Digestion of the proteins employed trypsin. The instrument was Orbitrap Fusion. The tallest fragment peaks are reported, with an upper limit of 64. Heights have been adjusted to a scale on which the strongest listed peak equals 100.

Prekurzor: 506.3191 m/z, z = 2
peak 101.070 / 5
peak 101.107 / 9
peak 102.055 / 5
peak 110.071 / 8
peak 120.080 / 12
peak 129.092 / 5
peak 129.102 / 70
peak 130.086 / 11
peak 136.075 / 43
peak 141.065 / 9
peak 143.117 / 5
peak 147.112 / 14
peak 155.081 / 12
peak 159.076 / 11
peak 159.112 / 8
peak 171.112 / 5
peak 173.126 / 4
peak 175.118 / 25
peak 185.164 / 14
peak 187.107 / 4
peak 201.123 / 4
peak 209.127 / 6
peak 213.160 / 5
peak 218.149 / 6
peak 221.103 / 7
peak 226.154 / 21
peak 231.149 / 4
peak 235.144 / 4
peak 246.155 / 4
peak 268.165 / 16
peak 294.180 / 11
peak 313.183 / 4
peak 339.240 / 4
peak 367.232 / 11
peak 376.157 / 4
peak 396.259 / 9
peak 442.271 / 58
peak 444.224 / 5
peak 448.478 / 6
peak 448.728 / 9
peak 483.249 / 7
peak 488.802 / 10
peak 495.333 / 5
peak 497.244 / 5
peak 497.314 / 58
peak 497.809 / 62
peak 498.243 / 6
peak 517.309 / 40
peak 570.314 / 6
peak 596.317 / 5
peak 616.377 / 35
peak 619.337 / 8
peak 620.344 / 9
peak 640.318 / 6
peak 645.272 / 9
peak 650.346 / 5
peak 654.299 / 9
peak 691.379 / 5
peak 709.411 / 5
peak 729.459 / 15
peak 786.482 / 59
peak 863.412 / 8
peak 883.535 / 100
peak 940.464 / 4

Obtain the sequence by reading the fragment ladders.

The neutral mass is 1010.624 Da for the 2+ precursor at m/z 506.3191.

The y series is read from the C-terminus and starts from water plus a proton (19.018):
y1 175.118: +156.100 = R
y 517.309: +342.191 = a gap, perhaps R + W
y 616.377: +99.068 = V
y 729.459: +113.082 = L/I
y 786.482: +57.023 = G
y 883.535: +97.053 = P
Mass difference, last y ion to MH+: 128.10 = K

From the N-terminus, the b series, with one proton (1.007) as its origin:
b2 226.154: +225.147 = a gap, perhaps K + P
b4 396.259: +170.105 = a gap, perhaps A + V, or G + L/I
b5 495.333: +99.074 = V

That gives KPGLV[gap 342.191]R; these steps do not settle the rest. L = Leu or Ile.

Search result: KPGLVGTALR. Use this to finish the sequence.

GTAL accounts for the 342.191 gap (calc. 342.190).
Peptide mass: 1010.624 Da (calculated).

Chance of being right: 0.99
Peak annotations:
175.118  y1
517.309  y5
616.377  y6
729.459  y7
786.482  y8
883.535  y9
442.271  y9²⁺
226.154  b2
396.259  b4
495.333  b5
209.127  b2-NH3
268.165  b6-NH3²⁺
101.107  a1
497.314  prec-H2O²⁺
497.809  prec-NH3²⁺
141.065  int GT-H2O
143.117  int GL-CO
155.081  int PG
159.076  int GT
171.112  int GL
185.164  int LV-CO
213.160  int LV
367.232  int PGLV